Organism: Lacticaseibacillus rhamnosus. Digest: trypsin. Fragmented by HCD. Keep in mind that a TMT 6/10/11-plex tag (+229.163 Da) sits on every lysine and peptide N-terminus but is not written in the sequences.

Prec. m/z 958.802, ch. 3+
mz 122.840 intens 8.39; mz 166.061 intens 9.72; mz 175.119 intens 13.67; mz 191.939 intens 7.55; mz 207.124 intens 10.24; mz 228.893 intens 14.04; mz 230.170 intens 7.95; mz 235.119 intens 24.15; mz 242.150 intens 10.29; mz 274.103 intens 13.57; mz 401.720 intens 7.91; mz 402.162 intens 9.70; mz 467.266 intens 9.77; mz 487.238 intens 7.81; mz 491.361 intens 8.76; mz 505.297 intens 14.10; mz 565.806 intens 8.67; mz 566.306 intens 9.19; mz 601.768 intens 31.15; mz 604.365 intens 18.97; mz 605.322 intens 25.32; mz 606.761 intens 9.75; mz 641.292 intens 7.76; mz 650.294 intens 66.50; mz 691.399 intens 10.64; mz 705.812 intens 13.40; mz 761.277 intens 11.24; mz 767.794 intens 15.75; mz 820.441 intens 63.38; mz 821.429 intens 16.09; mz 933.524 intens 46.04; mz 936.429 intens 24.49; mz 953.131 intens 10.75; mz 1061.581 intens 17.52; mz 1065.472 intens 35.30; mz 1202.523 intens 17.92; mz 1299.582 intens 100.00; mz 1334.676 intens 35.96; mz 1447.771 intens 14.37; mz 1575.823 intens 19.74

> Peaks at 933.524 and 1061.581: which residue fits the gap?
It works out to 128.057, which fits glutamine (Q) (residue mass 128.059).

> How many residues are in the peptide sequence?
It contains 23 residues.

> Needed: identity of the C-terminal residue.
Arginine (R).

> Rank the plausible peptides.
FQVSEIQSADLQPHEDTDLSTER
Reliability: 0.99

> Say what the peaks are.
y11 (1299.582); y11++ (650.294); b5 (820.441); b6 (933.524); b10 (1334.676); y9 (1065.472); y10++ (601.768); y5 (605.322); y8 (936.429); int PH (235.119); b12 (1575.823); b3 (604.365); y10 (1202.523); b7 (1061.581); b11 (1447.771); b2 (505.297); y1 (175.119); int SAD (274.103); y12-NH3++ (705.812); precursor-NH3+++ (953.131); b4 (691.399); int IQ (242.150); int PH-CO (207.124); int QSAD (402.162); whole tag (230.170); y11-H2O++ (641.292)

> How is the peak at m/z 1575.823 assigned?
m/z 1575.823 corresponds to b12, i.e. the first 12 residues (FQVSEIQSADLQ), charge 1+.

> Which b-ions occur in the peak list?
b2, b3, b4, b5, b6, b7, b10, b11 and b12.

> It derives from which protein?
DNA repair protein RecN (recN, A0AB74IE63), residues 197 to 219.

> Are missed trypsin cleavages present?
None.